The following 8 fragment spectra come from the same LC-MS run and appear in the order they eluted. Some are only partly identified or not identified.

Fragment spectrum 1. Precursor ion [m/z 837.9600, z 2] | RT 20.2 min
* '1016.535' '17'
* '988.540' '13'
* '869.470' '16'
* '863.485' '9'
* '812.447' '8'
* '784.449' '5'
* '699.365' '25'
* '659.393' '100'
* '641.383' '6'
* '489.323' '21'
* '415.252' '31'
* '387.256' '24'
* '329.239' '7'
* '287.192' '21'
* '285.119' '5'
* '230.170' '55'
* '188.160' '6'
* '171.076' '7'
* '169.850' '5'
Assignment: [TMT6plex]-GQP[Oxidation]GNIGFP[Oxidation]GP[Oxidation]K[TMT6plex], medium, 70%; else other, very low, 30%
Ions assigned: 171.076 (int. P[Oxidation]G), 230.170 (intact tag), 285.119 (int. P[Oxidation]GN), 287.192 (b1), 387.256 (a2), 415.252 (b2), 489.323 (y2), 641.383 (y4-H2O), 659.393 (y4), 699.365 (b5), 784.449 (a6), 812.447 (b6), 863.485 (y6), 869.470 (b7), 988.540 (a8), 1016.535 (b8)

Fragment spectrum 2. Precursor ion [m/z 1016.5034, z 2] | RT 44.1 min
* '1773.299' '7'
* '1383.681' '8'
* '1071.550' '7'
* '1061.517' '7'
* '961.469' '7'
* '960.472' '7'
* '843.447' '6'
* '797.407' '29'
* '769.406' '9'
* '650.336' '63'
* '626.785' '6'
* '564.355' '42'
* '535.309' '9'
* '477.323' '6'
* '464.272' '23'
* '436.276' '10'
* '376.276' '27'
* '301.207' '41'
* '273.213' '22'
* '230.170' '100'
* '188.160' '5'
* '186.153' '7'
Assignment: [TMT6plex]-AYADFYTQYDSTK[TMT6plex] picked at isotope +1, high, 99%
Modifications: a TMT 6/10/11-plex tag on the N-terminus and a TMT 6/10/11-plex tag on K13 | Theoretical neutral mass: 2030.0039 Da | Residues whose order the peaks leave open: Q8-D10
Ions assigned: 230.170 (intact tag), 273.213 (a1), 301.207 (b1), 376.276 (y1), 436.276 (a2), 464.272 (b2), 477.323 (y2), 535.309 (b3), 564.355 (y3), 650.336 (b4), 769.406 (a5), 797.407 (b5), 960.472 (b6), 961.469 (b6 M+1), 1061.517 (b7), 1071.550 (y7)

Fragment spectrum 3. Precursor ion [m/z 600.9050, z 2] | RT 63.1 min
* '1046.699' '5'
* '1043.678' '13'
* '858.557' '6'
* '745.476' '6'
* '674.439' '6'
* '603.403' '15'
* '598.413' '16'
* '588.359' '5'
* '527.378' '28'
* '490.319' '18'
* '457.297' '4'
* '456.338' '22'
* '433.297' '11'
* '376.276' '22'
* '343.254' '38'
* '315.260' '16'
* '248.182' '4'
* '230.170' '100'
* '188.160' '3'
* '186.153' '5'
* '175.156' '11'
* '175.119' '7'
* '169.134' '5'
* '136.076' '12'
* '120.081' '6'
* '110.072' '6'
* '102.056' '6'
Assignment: [TMT6plex]-LLAALGGK[TMT6plex], high, 99%
Modifications: a TMT 6/10/11-plex tag on the N-terminus and a TMT 6/10/11-plex tag on K8 | Theoretical neutral mass: 1199.8007 Da | Residues whose order the peaks leave open: none
Ions assigned: 230.170 (intact tag), 315.260 (a1), 343.254 (b1), 376.276 (y1), 433.297 (y2), 456.338 (b2), 490.319 (y3), 527.378 (b3), 598.413 (b4), 603.403 (y4), 674.439 (y5), 745.476 (y6), 858.557 (y7)

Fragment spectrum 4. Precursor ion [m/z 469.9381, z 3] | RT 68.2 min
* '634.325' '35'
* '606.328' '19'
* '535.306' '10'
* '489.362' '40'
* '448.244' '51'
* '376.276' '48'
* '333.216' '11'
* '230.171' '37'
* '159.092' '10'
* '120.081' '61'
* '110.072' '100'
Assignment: [TMT6plex]-MSWFHLK[TMT6plex] picked at isotope +1, high, 98%
Modifications: a TMT 6/10/11-plex tag on the N-terminus and a TMT 6/10/11-plex tag on K7 | Theoretical neutral mass: 1405.7946 Da | Residues whose order the peaks leave open: M1-S2, F4-H5
Ions assigned: 110.072 (imm H), 120.081 (imm F), 159.092 (imm W), 230.171 (intact tag), 333.216 (a1), 376.276 (y1), 448.244 (b2), 489.362 (y2), 606.328 (a3), 634.325 (b3)

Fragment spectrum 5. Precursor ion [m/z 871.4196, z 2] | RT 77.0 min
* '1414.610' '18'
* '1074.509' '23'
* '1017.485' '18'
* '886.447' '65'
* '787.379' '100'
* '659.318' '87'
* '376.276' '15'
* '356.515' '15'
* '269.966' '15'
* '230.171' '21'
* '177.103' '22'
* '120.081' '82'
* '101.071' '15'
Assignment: [TMT6plex]-ADQDQVMGFQQVF, fairly high, 90%
Modifications: a TMT 6/10/11-plex tag on the N-terminus | Theoretical neutral mass: 1740.8344 Da | Residues whose order the peaks leave open: A1-D4, F9-F13
Ions assigned: 101.071 (imm Q), 120.081 (imm F), 230.171 (intact tag), 659.318 (b4), 787.379 (b5), 886.447 (b6), 1017.485 (b7), 1074.509 (b8)

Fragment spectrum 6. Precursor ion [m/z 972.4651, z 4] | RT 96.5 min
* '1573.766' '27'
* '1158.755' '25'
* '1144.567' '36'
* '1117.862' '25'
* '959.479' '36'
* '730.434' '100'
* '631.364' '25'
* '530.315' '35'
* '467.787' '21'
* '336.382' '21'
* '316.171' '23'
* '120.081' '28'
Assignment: [TMT6plex]-ATGATVC[Carbamidomethyl]SSLSNLEGEETFEPSMLGQAEEVVQER picked at isotope +2, low, 55%; else other, low, 45%
Ions assigned: 120.081 (imm F), 530.315 (b4), 631.364 (b5), 730.434 (b6), 959.479 (y8), 1144.567 (y10)

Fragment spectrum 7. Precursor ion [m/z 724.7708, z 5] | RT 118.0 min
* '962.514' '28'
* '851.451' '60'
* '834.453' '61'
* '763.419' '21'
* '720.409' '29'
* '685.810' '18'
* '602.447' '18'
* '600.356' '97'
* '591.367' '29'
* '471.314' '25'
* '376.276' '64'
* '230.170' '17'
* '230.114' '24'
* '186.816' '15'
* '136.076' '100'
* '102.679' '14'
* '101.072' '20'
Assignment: [TMT6plex]-LQEYAQTTSQ[Deamidated]ALTPYAETISTQLMENTK[TMT6plex], very low, 35%; else [TMT6plex]-LQEYAQTTSQALTPYAETISTQ[Deamidated]LMENTK[TMT6plex], very low, 35%; else [TMT6plex]-LQEYAQTTSQALTPYAETISTQLMENTK[TMT6plex] picked at isotope +1, very low, 15%
Ions assigned (top candidate): 101.072 (imm Q), 136.076 (imm Y), 230.114 (int. QT), 230.170 (intact tag), 376.276 (y1), 471.314 (b2), 591.367 (y3), 600.356 (b3), 720.409 (y4), 763.419 (b4), 834.453 (b5), 851.451 (y5), 962.514 (b6)

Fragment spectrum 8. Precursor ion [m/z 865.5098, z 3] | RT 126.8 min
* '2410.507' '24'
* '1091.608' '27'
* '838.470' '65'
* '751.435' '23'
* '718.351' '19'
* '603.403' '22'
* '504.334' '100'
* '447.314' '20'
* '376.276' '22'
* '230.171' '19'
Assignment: [TMT6plex]-NIFFSPVGISMALSLLAVGAK[TMT6plex] picked at isotope +1, fairly high, 90%
Modifications: a TMT 6/10/11-plex tag on the N-terminus and a TMT 6/10/11-plex tag on K21 | Theoretical neutral mass: 2592.5119 Da | Residues whose order the peaks leave open: N1-F4, P6-G8, I9-A17
Ions assigned: 230.171 (intact tag), 376.276 (y1), 447.314 (y2), 504.334 (y3), 603.403 (y4), 751.435 (b4), 838.470 (b5), 1091.608 (b8)

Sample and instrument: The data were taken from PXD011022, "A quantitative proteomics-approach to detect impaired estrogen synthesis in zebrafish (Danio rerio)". The specimen is from Danio rerio. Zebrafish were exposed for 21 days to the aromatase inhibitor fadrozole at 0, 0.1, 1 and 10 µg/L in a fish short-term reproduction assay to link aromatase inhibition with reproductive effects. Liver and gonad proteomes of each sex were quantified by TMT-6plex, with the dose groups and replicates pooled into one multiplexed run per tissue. Sample conditions: material: testis; time: 21 days exposure. Enzyme used for proteolysis: trypsin. Acquisition instrument: Q Exactive.